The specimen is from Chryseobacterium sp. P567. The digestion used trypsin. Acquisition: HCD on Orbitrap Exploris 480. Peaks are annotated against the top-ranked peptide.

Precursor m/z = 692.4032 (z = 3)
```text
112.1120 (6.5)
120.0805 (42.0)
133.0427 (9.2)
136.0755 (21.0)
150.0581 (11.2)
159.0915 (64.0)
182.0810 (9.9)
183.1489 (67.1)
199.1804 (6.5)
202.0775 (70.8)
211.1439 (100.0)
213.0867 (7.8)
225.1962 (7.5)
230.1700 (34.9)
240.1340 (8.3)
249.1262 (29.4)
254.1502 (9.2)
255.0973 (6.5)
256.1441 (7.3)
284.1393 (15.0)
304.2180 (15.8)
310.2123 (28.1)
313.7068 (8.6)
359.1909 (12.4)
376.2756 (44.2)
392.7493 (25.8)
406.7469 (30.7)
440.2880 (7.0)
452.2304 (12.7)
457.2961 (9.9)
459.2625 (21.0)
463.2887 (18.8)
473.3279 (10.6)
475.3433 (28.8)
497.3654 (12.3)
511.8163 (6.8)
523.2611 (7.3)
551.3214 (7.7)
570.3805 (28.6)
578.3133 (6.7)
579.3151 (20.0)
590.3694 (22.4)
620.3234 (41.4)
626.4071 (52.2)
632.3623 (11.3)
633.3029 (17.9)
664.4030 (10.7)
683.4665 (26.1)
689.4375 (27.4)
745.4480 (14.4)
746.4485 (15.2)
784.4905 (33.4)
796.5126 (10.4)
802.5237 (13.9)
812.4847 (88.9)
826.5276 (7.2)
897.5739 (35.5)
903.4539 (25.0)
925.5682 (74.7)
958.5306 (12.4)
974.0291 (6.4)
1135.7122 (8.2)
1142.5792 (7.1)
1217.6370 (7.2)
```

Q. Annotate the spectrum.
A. 120.08 imm F | 159.09 imm W | 230.17 intact tag | 376.28 y1 | 475.34 y2 | 590.37 y3 | 620.32 b4 | 689.44 y4 | 802.52 y5 | 903.45 b6 | 1142.58 b9-H2O

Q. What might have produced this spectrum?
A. (+229.16)-GDFAPWVGTLIVDVK(+229.16)
Posterior probability: 99%

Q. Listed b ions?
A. b4 and b6.

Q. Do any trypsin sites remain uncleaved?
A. None.

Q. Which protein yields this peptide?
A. MBL fold metallo-hydrolase (EG352_14155, A0AAD0YX05, Chryseobacterium indologenes), residues 298 to 312; number of other genes with the same peptide: 5.